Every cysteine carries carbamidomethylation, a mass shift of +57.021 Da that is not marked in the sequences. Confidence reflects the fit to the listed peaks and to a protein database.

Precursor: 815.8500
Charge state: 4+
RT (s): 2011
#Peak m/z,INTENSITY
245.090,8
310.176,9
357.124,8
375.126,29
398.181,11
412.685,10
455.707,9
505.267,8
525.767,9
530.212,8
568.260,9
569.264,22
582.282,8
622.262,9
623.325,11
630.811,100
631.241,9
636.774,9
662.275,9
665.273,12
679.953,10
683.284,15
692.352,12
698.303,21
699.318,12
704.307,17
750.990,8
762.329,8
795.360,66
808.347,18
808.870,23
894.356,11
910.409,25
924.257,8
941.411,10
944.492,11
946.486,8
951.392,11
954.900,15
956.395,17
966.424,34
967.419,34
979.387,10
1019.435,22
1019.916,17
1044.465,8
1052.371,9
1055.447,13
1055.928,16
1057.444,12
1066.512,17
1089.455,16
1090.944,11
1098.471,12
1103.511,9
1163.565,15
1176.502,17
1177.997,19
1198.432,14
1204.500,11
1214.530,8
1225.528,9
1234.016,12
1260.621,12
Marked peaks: y7 2+ at 398.181, y11-NH3 2+ at 568.260, y5 at 569.264, b11 2+ at 636.774, b6-H2O at 665.273, b17 3+ at 679.953, b6 at 683.284, y6 at 698.303, y7 at 795.360, b16 2+ at 954.900, b8 at 956.395, y9 at 966.424, y9 iso1 at 967.419, b17 2+ at 1019.435, b9 at 1057.444, b19-H2O 2+ at 1089.455, b19 2+ at 1098.471, b21 2+ at 1176.502
Interpretation: LHCNSACLTNTIHCPEEASVGNPEGAFM(+15.99)K (prob. 90%)
PTMs: oxidation on M28; Molecular formula: C134H210N40O47S4; Theoretical neutral mass: 3259.4155 Da; Mass error: -13.7 ppm; Backbone bonds with an ion: 12 of 28; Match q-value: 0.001; Stretches of unproven order: L1-A6, C7-L8, N10-T11, I12-E16, A18-S19, G25-K29

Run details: Experimental condition: organism: Macaca fascicularis; material: sperm. Enzymatic digestion was performed using trypsin. The instrument was timsTOF Pro.